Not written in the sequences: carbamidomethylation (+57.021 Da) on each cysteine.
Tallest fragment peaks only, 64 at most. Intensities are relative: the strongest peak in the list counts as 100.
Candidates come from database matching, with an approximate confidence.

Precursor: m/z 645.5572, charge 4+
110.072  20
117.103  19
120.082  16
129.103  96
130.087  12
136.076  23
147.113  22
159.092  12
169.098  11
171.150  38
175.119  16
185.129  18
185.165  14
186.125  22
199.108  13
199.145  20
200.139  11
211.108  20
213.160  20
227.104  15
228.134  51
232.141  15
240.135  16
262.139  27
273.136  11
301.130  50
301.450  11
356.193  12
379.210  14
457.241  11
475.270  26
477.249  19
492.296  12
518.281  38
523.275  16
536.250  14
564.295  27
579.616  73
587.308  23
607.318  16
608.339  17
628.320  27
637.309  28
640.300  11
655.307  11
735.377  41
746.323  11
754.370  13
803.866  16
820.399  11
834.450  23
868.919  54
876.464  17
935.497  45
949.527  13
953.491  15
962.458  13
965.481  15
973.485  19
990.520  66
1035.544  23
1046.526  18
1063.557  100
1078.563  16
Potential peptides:
1. GKWDKPFNPETTSESTFHIDDK	high, 90%
Modifications: none | Precursor error: +0.8 ppm | Intensity explained: 21% | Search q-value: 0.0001 | Source protein: Thyroxine-binding globulin (zgc:113828, Q4V9D6) | Protein's organism: Danio rerio
What each peak is: [(129.103, "y1-H2O"), (262.139, "y2"), (147.113, "y1"), (186.125, "b2"), (110.072, "imm H"), (973.485, "b8"), (120.082, "imm F"), (803.866, "y14(2+)"), (536.250, "y14(3+)"), (962.458, "y8"), (130.087, "y1-NH3"), (159.092, "imm W"), (169.098, "b2-NH3"), (746.323, "y13-H2O(2+)"), (640.300, "y11(2+)")]
Likely co-fragmented peptide: VQQTVQDLFGR, charge 2, m/z 645.84; its peaks: y1 175.119, b2 228.134, y2 232.141, b3 356.193, y3 379.210, b4 457.241, y4 492.296, y5 607.318, y6 735.377, y7 834.450, y8 935.497, y9 1063.557

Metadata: The sample originates from Danio rerio. The sample: material: gastrointestinal tract. For digestion, trypsin was used. Instrument: Q Exactive HF, HCD.